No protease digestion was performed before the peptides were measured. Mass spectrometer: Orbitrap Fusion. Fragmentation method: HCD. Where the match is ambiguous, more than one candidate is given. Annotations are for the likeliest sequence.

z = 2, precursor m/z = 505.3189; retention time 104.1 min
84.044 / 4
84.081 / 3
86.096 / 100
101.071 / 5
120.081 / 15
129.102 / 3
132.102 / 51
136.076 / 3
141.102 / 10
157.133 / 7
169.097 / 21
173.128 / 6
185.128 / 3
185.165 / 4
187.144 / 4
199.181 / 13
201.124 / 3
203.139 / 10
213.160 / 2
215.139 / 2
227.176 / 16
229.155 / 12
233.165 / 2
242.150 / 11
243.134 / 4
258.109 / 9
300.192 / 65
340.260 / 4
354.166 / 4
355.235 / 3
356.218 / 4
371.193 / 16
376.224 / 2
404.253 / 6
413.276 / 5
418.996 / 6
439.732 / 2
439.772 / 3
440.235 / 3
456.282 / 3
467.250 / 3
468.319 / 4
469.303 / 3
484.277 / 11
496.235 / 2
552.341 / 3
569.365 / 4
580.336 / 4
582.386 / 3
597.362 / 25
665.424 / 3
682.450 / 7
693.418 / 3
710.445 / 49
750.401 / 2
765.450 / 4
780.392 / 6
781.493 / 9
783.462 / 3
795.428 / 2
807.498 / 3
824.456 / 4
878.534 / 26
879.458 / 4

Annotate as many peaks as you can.
y1	132.102
y2	203.139
y3	300.192
y4	413.276
y7	783.462
b2	227.176
b3	356.218
b4	484.277
b5	597.362
b6	710.445
b7	807.498
b8	878.534
y2-H2O	185.128
y7-H2O	765.450
b4-NH3	467.250
b5-NH3	580.336
b6-NH3	693.418
a2	199.181
a4	456.282
a5	569.365
a6	682.450
int(PA-CO)	141.102
int(PA)	169.097
int(LE-CO)	215.139
int(QL)	242.150
int(LE)	243.134
int(EQ)	258.109
int(QLL)	355.235
int(LEQ)	371.193
imm(E-H2O)	84.044
imm(L/I)	86.096
imm(Q)	101.071

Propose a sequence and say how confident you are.
1) LLEQLLPAL: 0.90